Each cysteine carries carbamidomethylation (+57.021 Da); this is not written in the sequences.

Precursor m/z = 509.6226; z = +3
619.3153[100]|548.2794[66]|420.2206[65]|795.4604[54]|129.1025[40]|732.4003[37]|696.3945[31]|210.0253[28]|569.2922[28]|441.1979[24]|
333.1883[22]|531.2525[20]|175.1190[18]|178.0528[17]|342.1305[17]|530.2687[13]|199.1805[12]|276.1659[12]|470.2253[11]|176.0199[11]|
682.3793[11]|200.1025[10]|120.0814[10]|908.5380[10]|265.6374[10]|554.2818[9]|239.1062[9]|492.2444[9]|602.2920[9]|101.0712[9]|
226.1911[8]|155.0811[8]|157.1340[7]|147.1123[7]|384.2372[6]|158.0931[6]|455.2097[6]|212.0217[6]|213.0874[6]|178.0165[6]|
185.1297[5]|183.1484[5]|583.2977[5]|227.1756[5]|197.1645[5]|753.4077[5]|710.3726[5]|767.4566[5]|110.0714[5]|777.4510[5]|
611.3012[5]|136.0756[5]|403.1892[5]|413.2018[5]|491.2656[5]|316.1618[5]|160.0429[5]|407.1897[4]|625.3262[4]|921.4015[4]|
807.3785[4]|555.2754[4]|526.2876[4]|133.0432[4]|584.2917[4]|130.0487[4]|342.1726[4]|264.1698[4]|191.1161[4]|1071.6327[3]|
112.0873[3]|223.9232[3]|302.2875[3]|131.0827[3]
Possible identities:
1) LLKPDEVLAQSGTR: 0.99
Molecular formula: C66H115N19O22; Theoretical neutral mass: 1525.8464 Da; Precursor error: -0.3 ppm; Explained intensity: 65%
Peaks accounted for:
Q immonium 101.0712
R-NH3 immonium 112.0873
internal-LA-CO 157.1340
y1-NH3 158.0931
y1 175.1190
internal-LA 185.1297
a2 199.1805
internal-AQ 200.1025
internal-PD 213.0874
b2 227.1756
y5-H2O(2+) 265.6374
y2 276.1659
y3-NH3 316.1618
y3 333.1883
internal-PDE 342.1305
y4-NH3 403.1892
y4 420.2206
internal-PDEV 441.1979
internal-KPDE 470.2253
y5-H2O 530.2687
y5-NH3 531.2525
y5 548.2794
internal-PDEVL 554.2818
y6-NH3 602.2920
y6 619.3153
b6 696.3945
y7 732.4003
b7-H2O 777.4510
b7 795.4604
b8 908.5380

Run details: The digesting enzyme was trypsin. MS/MS on Q Exactive, fragmentation by HCD.